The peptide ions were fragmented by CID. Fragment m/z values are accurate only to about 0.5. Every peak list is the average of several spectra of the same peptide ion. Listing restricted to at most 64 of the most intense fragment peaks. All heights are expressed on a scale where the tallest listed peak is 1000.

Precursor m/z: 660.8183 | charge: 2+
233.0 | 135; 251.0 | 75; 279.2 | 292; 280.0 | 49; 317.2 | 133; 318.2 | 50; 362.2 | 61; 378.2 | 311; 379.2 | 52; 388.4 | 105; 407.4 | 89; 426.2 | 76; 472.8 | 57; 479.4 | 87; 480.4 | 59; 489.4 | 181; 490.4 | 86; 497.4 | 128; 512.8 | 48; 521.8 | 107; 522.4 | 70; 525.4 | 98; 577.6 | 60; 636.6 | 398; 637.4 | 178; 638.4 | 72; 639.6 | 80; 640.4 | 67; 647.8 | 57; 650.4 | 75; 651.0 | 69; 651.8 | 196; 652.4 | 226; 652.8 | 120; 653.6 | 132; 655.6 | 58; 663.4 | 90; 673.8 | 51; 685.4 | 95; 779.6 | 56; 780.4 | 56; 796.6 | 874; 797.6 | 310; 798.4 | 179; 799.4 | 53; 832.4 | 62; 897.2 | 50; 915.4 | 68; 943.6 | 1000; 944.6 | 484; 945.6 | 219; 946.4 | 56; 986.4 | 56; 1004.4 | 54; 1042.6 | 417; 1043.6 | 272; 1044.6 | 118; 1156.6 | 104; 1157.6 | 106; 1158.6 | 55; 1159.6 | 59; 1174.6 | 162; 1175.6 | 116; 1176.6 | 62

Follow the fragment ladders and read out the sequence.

The precursor appears at m/z 660.8183 with charge 2+; its neutral mass is 1319.622 Da.

Reading from the C-terminal end, the y series starts at water plus a proton (19.018):
y? 317.2: +298.2 = a stretch that the mass alone does not identify
y? 388.4: +71.2 = A
y? 489.4: +101.0 = T
y? 636.6: +147.2 = F
y? 796.6: +160.0 = a gap that fits C + G (order open)
y? 943.6: +147.0 = F
y? 1042.6: +99.0 = V
y? 1157.6: +115.0 = D
From: last y ion; to: whole peptide (MH+); difference: 163.0 = Y

b series, N-terminal residue first, counted from a proton (1.007):
b2 279.2: +278.2 = a gap that fits D + Y, or F + M, or M + M(+15.99) (order open)
b3 378.2: +99.0 = V
b4 525.4: +147.2 = F
b? 685.4: +160.0 = a gap that fits C + G (order open)
b? 832.4: +147.0 = F
b? 1004.4: +172.0 = a gap that fits A + T, or D + G (order open)
b? 1174.6: +170.2 = a gap that fits A + V, or G + L/I (order open)
Delta mass, final b ion to full peptide (MH+ minus water): 128.0 = K/Q

So far the sequence reads YDVF{160.0}FTA{170.2}(K/Q), with masses in place of the unread parts.

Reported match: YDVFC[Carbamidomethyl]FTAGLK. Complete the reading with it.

Gap 160.0 -> C[Carbamidomethyl] (160.031)
Gap 170.2 -> GL (170.106)
Calculated mass 1319.622 Da; observed 1319.622 Da.

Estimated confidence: high
Fragment assignments: {"b2": 279.2, "y3": 317.2, "b3": 378.2, "b3 isotope": 379.2, "y4": 388.4, "y5": 489.4, "a4": 497.4, "y9(2+)": 521.8, "b4": 525.4, "y6": 636.6, "y6 isotope": 637.4, "p-H2O(2+)": 651.8, "b5": 685.4, "y7": 796.6, "y7 isotope": 797.6, "b6": 832.4, "b7-H2O": 915.4, "y8": 943.6, "y8 isotope": 944.6, "b8-H2O": 986.4, "b8": 1004.4, "y9": 1042.6, "y9 isotope": 1043.6, "b10-H2O": 1156.6, "y10": 1157.6, "y10 isotope": 1158.6, "b10": 1174.6, "b10 isotope": 1175.6}